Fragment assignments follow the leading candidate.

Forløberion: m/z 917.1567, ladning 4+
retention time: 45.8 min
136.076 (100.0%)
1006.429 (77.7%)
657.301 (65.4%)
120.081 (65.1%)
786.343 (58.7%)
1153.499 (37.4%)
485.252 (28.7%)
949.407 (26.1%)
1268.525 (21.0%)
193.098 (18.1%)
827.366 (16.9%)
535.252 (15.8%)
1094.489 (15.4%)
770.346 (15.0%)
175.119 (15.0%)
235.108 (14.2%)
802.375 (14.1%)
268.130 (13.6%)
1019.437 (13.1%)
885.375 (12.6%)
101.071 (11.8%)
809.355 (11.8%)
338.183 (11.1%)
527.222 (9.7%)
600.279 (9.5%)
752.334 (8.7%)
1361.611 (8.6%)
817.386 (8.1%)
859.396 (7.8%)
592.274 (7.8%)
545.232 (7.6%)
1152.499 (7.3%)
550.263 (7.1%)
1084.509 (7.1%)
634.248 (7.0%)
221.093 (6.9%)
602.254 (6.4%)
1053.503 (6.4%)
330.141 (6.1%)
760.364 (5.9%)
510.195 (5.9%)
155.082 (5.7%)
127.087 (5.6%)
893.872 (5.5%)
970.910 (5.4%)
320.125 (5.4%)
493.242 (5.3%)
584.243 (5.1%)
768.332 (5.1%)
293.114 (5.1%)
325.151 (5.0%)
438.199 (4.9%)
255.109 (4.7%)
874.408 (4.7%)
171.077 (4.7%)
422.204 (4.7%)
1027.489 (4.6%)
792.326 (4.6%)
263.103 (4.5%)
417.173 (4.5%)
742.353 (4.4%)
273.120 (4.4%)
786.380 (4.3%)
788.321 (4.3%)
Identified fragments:
Imm-Q: 101.07
Imm-F: 120.08
int(GP-CO): 127.09
Imm-Y: 136.08
int(GP): 155.08
int(P(ox)G): 171.08
y1+: 175.12
int(GY-CO): 193.10
int(GY): 221.09
int(DF-CO): 235.11
b3-H2O+: 255.11
int(DF): 263.10
int(GPP(ox)): 268.13
b3+: 273.12
int(YE): 293.11
int(DFG): 320.13
int(GPP(ox)G): 325.15
b4+: 330.14
y2+: 338.18
b5+: 417.17
int(P(ox)GPPG): 422.20
int(P(ox)GPP(ox)G): 438.20
y3+: 485.25
int(PAGPP(ox)G): 493.24
b6-H2O+: 527.22
int(PP(ox)GPP(ox)G): 535.25
b6+: 545.23
b7-H2O+: 584.24
y4+: 600.28
b7+: 602.25
y5+: 657.30
a9+: 742.35
b9-H2O+: 752.33
y6-H2O+: 768.33
b9+: 770.35
y6+: 786.34
b10-H2O+: 809.36
b10+: 827.37
y16++: 893.87
y7+: 949.41
y18++: 970.91
y8+: 1006.43
y19++: 1019.44
b13+: 1094.49
y9+: 1153.50
y10+: 1268.53
b16+: 1361.61
Proposed peptide: GSQGSQGPAGPP(ox)GPP(ox)GPP(ox)GPPGPSGGGYDFGYEGDFYR, tentative, 60%
Precursor neutral mass: 3664.598 Da

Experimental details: Modern bone powder (20 mg) incubated in 50 mM ammonium bicarbonate at 65 °C, BCA-quantified, 20 µg digested overnight with trypsin, C18 StageTip cleanup; nanoLC C18 15 cm column, 77-min gradient, Orbitrap DDA. Conditions of this sample: organism: Panthera leo; material: bone; setting: modern museum specimen; extract: ammonium bicarbonate extraction, trypsin digestion. Digestion was done with trypsin. Mass spectrometer Orbitrap Exploris 480, fragmentation HCD.